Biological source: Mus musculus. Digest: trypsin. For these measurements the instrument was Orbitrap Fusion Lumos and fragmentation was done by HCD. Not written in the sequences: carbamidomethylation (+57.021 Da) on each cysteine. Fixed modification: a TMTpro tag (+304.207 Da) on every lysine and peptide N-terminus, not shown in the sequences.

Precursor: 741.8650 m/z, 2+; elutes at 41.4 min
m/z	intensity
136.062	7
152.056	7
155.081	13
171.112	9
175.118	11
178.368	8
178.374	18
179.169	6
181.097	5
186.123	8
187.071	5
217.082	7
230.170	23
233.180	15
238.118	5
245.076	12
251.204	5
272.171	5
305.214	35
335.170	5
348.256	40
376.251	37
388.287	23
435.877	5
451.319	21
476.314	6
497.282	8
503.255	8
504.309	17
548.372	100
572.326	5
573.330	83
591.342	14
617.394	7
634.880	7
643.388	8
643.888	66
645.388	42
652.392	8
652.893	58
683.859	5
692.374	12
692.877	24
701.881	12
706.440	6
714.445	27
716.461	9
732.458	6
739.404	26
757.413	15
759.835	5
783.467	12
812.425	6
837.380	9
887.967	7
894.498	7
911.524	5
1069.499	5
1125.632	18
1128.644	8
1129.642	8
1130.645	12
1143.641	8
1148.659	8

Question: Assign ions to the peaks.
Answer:
- 451.32: y1+ +K
- 548.37: y2+ +P
- 812.43: y4+ +PS[Phospho]
- 376.25: b1+ +A
- 504.31: b2+ +Q
- 617.39: y3-H3PO4+
- 714.45: y4-H3PO4+
- 573.33: b3-H3PO4+
- 837.38: b5-H3PO4+
- 348.26: a1+
- 476.31: a2+
- 692.88: precursor-H3PO4++
- 305.21: intact tag

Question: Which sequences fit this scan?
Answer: AQS[Phospho]PS[Phospho]PK
Certainty: confident

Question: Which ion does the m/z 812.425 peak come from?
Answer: That's y4+ at m/z 812.425, in other words the last 4 residues (PSPK), charge 1+.

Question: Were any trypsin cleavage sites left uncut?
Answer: No, none.

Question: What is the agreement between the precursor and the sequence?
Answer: The deviation from the calculated m/z of 741.8662 is -1.6 ppm.